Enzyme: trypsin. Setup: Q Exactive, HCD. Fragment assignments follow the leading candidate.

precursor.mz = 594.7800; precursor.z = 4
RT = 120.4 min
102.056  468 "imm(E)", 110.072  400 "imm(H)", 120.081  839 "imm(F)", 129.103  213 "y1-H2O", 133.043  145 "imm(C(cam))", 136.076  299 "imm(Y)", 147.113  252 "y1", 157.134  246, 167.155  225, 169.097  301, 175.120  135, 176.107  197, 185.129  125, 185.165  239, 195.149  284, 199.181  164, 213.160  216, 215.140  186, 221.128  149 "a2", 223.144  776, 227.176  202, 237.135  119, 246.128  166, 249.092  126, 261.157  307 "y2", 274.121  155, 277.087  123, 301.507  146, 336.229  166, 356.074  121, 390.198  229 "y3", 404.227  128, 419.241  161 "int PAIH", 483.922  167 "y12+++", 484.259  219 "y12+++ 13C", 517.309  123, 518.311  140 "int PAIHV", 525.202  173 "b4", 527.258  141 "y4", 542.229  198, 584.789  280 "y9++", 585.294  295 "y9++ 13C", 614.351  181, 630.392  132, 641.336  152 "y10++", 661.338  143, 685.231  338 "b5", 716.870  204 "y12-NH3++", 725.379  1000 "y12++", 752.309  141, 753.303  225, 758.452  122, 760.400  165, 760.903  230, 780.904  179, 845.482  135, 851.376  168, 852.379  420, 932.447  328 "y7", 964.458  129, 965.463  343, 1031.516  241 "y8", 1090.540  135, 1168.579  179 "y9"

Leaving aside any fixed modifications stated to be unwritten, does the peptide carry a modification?
Yes. Modification entry: oxidation on M3 and carbamidomethylation on C5.

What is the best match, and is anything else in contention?
1. FTM[+15.9949]EC[+57.0215]LEPAIHVYELHENK (confidence 0.99)

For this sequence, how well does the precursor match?
The deviation from the calculated m/z of 594.7804 is -0.7 ppm.

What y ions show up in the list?
y1, y2, y3, y4, y7, y8, y9, y10 and y12.